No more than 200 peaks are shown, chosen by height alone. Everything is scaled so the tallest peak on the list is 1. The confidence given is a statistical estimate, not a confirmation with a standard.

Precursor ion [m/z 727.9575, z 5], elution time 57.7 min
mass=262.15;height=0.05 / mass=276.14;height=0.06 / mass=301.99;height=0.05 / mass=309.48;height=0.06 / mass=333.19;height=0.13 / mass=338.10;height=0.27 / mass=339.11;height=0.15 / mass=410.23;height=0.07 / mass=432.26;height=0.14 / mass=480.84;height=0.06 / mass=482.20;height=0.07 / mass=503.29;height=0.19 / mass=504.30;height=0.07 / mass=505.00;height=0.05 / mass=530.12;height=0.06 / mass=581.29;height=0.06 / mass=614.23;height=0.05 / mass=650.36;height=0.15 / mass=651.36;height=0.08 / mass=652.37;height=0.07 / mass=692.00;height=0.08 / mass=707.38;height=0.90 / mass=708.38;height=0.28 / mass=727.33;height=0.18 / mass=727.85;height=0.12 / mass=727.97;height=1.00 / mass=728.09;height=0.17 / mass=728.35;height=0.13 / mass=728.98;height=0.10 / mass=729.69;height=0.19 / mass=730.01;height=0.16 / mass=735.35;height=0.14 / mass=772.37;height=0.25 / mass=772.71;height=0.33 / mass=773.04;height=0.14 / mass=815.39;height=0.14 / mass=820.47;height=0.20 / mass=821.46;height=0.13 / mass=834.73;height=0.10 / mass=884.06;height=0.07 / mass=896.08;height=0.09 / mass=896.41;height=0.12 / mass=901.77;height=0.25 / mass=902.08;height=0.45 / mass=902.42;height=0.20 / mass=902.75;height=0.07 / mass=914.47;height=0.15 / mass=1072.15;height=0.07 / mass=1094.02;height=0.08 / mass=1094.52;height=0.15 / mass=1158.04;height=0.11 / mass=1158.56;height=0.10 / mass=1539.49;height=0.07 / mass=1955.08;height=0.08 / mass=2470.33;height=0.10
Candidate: SEQRSQVVKEGYTIHGNTGDQWSDLLGFAVASR 0.90
Calculated monoisotopic mass: 3634.7764 Da | Precursor mass error: -7.0 ppm | Backbone bonds with an ion: 11 of 32
Marked peaks: 262.15: y2+, 333.19: y3+, 432.26: y4+, 503.29: y5+, 504.30: y5+ iso1, 650.36: y6+, 651.36: y6+ iso1, 707.38: y7+, 708.38: y7+ iso1, 729.69: b20+++, 772.37: b21+++, 772.71: b21+++ iso1, 773.04: b21+++ iso2, 815.39: b7+, 820.47: y8+, 914.47: b8+, 1094.02: b20++, 1094.52: b20++ iso1, 1158.04: b21++

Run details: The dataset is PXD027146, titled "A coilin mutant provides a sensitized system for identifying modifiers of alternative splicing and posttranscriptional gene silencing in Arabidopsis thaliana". Organism: Arabidopsis thaliana. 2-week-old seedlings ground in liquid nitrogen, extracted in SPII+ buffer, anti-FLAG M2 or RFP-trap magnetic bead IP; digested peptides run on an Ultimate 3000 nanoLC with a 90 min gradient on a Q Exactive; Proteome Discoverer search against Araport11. Conditions of this sample: strain: Col-0; material: seedlings; time: 2 weeks old. Proteolytic enzyme: trypsin. Data were collected with HCD fragmentation on Q Exactive.